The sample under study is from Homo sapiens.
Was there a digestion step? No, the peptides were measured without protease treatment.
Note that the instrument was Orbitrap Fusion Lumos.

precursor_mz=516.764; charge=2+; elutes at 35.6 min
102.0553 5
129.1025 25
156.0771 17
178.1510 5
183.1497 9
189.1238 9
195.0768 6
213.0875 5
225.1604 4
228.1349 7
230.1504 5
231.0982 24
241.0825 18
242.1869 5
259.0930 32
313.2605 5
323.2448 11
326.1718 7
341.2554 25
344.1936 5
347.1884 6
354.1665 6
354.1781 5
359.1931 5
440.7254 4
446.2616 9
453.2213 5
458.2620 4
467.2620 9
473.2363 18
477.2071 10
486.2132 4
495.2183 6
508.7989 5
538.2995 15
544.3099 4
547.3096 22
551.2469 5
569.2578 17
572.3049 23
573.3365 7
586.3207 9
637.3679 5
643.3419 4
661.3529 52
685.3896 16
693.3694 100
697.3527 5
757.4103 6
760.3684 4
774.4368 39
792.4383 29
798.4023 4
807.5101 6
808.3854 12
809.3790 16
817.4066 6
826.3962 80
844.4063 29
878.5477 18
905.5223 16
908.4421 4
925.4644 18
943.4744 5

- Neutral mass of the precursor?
  Take the m/z, subtract 1.00728, multiply what remains by 2, and you get 1031.513 Da.

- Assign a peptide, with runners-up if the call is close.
  * EEINTKEVA 99%

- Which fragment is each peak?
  {"b7-H2O": 826.3962, "y6": 661.3529, "y7": 774.4368, "b2": 259.0930, "b7": 844.4063, "a2": 231.0982, "y5": 547.3096, "b8-H2O": 925.4644, "internal NTKE": 473.2363, "b2-H2O": 241.0825, "b5-H2O": 569.2578, "y4": 446.2616, "y2": 189.1238, "internal IN": 228.1349, "b3-H2O": 354.1665, "y7-NH3": 757.4103, "b6-H2O": 697.3527, "a1": 102.0553, "internal TKE": 359.1931, "b8": 943.4744, "internal TK": 230.1504, "internal NTK": 344.1936, "internal TKEV": 458.2620, "y6-H2O": 643.3419}
Likely also present: KLVPQQLAH [z=2] - y1 156.0771, b2 242.1869, b3 341.2554, y6 693.3694, y7 792.4383, b7 807.5101, b8 878.5477, y8 905.5223